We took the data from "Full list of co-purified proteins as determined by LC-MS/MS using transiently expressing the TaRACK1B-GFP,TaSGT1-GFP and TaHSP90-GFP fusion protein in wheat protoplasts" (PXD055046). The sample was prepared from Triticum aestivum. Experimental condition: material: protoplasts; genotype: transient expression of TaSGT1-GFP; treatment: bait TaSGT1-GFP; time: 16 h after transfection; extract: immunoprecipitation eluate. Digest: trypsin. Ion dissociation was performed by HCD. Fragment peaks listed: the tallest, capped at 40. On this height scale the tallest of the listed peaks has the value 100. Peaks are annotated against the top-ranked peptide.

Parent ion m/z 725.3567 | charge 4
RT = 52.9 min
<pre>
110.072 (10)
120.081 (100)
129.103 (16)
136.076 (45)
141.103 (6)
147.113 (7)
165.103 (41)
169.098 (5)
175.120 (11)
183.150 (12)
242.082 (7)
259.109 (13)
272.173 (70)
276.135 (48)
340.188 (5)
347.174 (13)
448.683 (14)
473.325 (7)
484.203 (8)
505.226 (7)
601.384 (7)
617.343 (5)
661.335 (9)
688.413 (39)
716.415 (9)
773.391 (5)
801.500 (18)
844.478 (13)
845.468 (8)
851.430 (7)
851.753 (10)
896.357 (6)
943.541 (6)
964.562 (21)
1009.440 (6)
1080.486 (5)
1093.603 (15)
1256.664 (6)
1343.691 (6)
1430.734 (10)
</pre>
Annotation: 110.072 -> immonium H, 120.081 -> immonium F, 129.103 -> y1-H2O+, 136.076 -> immonium Y, 141.103 -> internal AP-CO, 147.113 -> y1+, 169.098 -> internal AP, 259.109 -> b2-NH3+, 276.135 -> b2+, 347.174 -> b3+, 473.325 -> y4+, 601.384 -> y5+, 688.413 -> y6+, 801.500 -> y7+, 851.430 -> y23+++, 964.562 -> y8+, 1093.603 -> y9+, 1256.664 -> y10+, 1343.691 -> y11+, 1430.734 -> y12+
Likeliest peptide: FQAPMGDGTHEAILSSYEYISQGLRK
Match probability: 0.90
Next best: none close
Elemental formula: C128H196N34O41S
Explained intensity: 61%
Cleavages seen: 12 of 25
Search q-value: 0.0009
Neutral mass: 2897.398 Da
Termini: one end was not made by the enzyme
Order not fixed by the main ion series: F1-Q2, P4-L14, G23-R25